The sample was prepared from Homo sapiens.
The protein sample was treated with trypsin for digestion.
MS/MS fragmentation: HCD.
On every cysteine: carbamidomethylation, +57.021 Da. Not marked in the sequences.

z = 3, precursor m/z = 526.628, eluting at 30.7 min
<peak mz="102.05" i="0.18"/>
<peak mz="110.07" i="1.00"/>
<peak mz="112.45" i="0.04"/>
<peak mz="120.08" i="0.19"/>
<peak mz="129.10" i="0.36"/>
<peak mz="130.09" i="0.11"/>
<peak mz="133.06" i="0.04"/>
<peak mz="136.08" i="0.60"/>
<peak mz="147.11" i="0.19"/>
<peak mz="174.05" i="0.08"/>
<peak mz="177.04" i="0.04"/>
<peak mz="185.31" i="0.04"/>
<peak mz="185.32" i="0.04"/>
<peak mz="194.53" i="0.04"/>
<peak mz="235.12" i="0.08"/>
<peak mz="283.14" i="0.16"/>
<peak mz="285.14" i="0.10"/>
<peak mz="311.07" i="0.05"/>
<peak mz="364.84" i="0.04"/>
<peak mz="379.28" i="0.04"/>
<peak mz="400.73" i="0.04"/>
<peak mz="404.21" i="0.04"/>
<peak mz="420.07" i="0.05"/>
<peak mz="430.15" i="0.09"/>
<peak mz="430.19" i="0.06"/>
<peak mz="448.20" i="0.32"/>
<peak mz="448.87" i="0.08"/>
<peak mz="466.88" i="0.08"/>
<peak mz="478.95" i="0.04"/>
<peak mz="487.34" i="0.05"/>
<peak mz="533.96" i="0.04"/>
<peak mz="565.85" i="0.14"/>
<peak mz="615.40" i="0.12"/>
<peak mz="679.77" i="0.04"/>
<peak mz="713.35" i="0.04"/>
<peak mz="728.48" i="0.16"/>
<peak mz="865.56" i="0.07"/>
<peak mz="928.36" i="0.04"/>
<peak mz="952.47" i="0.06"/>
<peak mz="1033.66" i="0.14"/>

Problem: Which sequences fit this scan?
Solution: YFHPPAHLQARLK, 99%

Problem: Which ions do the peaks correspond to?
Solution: y1 at 147.11; y4 at 487.34; y5 at 615.40; y6 at 728.48; y7 at 865.56; y10++ at 565.85; b3 at 448.20; b6 at 713.35; y1-H2O at 129.10; y1-NH3 at 130.09; b3-H2O at 430.19; a2 at 283.14; internal HP at 235.12; internal FH at 285.14; imm. H at 110.07; imm. F at 120.08; imm. Y at 136.08

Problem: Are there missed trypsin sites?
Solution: The missed-cleavage count is 1, with no cut after R11.

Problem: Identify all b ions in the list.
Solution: b3 and b6.

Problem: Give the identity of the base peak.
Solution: m/z 110.07 is identified as imm. H, representing the immonium ion of histidine.